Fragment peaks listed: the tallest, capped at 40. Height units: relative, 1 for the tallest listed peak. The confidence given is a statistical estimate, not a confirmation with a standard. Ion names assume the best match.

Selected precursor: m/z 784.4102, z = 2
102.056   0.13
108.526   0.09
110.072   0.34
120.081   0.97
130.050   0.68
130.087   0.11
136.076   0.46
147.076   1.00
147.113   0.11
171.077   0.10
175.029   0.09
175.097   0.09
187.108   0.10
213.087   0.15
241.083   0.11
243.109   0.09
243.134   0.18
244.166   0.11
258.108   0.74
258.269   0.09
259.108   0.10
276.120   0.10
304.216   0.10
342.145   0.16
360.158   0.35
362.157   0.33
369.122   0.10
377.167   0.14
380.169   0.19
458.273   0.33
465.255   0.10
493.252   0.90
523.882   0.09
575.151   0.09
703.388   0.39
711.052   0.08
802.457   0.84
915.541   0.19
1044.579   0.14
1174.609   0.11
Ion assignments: 147.076 = y1, 120.081 = imm. F, 493.252 = b4, 802.457 = b7, 258.108 = y2-H2O, 130.050 = y1-NH3, 703.388 = b6, 110.072 = imm. H, 458.273 = b8++, 362.157 = b3-H2O, 380.169 = b3, 915.541 = b8, 243.134 = internal-IE, 1044.579 = b9, 377.167 = y3, 102.056 = imm. E, 276.120 = y2, 465.255 = a4, 243.109 = internal-NQ
Leading candidate: HNQLPLVIEFTEQ
Estimated confidence: 99%
Modifications: none | Mass error: +1.0 ppm | Matched intensity: 73% | Bonds covered: 9 of 12 | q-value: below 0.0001 | Taxon: Homo sapiens | Residues the ladder does not order: H1-Q3, P5-L6

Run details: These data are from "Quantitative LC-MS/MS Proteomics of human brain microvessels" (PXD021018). The biological material was derived from Homo sapiens. Recorded for this sample: material: brain microvessels; extract: tryptic peptides (FASP). Protein cleavage by trypsin. Mass spectrometer: Q Exactive HF. Fragmentation method: HCD.